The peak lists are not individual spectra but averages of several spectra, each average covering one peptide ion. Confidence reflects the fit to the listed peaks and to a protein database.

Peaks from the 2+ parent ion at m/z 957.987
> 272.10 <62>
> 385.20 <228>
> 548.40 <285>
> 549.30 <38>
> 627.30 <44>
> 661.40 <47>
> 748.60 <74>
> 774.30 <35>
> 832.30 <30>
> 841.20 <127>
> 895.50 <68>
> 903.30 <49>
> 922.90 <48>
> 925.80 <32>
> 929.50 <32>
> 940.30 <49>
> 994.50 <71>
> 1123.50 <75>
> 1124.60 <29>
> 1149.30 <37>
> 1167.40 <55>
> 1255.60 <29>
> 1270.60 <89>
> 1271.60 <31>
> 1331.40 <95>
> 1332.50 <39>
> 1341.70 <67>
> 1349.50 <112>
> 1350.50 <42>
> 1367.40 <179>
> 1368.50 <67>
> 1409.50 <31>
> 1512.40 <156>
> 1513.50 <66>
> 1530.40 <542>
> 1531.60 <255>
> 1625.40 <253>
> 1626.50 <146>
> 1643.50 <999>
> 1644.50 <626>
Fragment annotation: y2 +PR 272.10 | y3 +I 385.20 | y4 +Y 548.40 | y5 +L 661.40 | y6 +S 748.60 | y7 +M[Oxidation] 895.50 | y8 +V 994.50 | y9 +E 1123.50 | y10 +F 1270.60 | y11 +A 1341.70 | y14^2 +PEI 841.20 | b10 1167.40 | b12 +SL 1367.40 | b13 +Y 1530.40 | b14 +I 1643.50 | b6-18 627.30 | b7-18 774.30 | b8-18 903.30 | b10-18 1149.30 | b12-18 1349.50 | y4 M+1 549.30 | y9 M+1 1124.60 | y10 M+1 1271.60 | b12-18 M+1 1350.50 | b12 M+1 1368.50 | b13 M+1 1531.60 | b14 M+1 1644.50
Match: SFPEIAFEVM[Oxidation]SLYIPR, probability 99%
PTMs: oxidation on M10; Intensity explained: 81%; Cleavages seen: 11 of 15; Organism: Schizosaccharomyces pombe

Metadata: Sample from Schizosaccharomyces pombe. The fragmentation method was CID. The fragment scans are low resolution (about ±0.5 m/z).